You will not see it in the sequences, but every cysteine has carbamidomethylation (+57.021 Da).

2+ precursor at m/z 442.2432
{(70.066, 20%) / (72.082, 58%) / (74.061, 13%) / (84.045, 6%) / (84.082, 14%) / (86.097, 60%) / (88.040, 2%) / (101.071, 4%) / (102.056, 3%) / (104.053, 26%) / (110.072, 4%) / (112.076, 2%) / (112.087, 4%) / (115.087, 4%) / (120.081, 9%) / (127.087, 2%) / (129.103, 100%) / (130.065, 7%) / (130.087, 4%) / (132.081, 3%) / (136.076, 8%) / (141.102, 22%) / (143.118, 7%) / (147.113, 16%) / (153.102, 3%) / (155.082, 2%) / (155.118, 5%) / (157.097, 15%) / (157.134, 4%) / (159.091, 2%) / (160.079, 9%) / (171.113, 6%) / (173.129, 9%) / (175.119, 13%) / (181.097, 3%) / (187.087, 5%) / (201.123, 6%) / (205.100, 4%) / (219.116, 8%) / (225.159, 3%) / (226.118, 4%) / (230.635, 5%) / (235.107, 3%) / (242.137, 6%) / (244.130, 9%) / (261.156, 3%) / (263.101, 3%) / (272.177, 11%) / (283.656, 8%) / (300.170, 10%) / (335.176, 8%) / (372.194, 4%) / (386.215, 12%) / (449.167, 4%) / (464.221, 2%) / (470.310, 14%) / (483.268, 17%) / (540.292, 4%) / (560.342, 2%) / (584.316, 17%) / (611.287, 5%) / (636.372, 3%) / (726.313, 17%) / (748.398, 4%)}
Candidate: LWTPPGGR
Chance of being right: 98%
Formula: C41H62N12O10 | Precursor mass error: +0.7 ppm | Matched intensity: 29% | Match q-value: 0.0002 | Source protein: YlxR domain-containing protein (Pden_2593, A1B586) | Location: 143-150 | Organism: Paracoccus denitrificans | Observed mass: 882.472 Da | Residues whose order the peaks leave open: L1-W2, P5-G7
Assignments:
P immonium 70.07
T immonium 74.06
L/I immonium 86.10
R-NH3 immonium 112.09
W immonium 159.09
y1 175.12
y5++ 242.14
a2 272.18
y6-H2O++ 283.66
b2 300.17
y4 386.22
y5 483.27
y6 584.32
Further peaks fit a co-eluting peptide: GVDFEGMK (2+), giving y1 147.11, b2 157.10, y3 335.18, y4 464.22, y5 611.29, y6 726.31

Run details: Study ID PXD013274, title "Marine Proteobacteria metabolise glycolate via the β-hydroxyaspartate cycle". Source species: Paracoccus denitrificans PD1222. Recorded for this sample: strain: PD1222; material: cells; time: mid-exponential phase; extract: SDS lysate, tryptic peptides (SP3). The proteins were cleaved with trypsin. Measured on Q Exactive.